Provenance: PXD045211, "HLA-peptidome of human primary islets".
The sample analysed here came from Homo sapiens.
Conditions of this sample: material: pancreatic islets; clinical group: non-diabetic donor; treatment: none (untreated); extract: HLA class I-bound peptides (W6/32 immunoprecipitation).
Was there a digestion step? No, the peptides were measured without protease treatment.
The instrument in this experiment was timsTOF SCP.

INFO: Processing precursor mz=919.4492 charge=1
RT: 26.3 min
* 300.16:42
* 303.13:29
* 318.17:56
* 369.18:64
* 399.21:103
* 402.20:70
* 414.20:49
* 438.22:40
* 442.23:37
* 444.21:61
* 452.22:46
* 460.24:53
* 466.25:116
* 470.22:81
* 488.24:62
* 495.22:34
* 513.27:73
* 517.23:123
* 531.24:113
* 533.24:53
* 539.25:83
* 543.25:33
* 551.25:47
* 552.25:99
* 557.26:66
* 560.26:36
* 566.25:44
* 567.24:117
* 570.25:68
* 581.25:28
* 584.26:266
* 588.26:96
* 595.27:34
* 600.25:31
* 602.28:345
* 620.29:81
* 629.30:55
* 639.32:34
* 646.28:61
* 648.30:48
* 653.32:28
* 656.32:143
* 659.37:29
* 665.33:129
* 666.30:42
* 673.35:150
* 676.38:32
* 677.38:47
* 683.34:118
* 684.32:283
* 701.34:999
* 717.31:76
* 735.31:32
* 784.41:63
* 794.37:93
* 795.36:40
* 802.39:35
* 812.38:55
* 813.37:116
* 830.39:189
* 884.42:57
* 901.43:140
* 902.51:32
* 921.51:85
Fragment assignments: 318.17 is y3, 620.29 is y6, 735.31 is y7, 300.16 is b3, 488.24 is b5, 602.28 is b6, 701.34 is b7, 830.39 is b8, 414.20 is y4-H2O, 717.31 is y7-H2O, 470.22 is b5-H2O, 683.34 is b7-H2O, 684.32 is b7-NH3, 812.38 is b8-H2O, 813.37 is b8-NH3, 460.24 is a5, 673.35 is a7, 802.39 is a8, 901.43 is p-H2O, 303.13 is int. STN, 402.20 is int. STNV, 444.21 is int. TNVE
Shortlist:
- ALDSTNVEA - 99%
Modifications: none
Chemical formula: C37H62N10O17
Theoretical neutral mass: 918.4294 Da
Precursor error: +13.6 ppm
Intensity explained: 52%
Protein match: Ras-related protein Rab-11A (RAB11A, P62491)
Location: 155-163
Order not shown by the fragments: A1-L2, S4-T5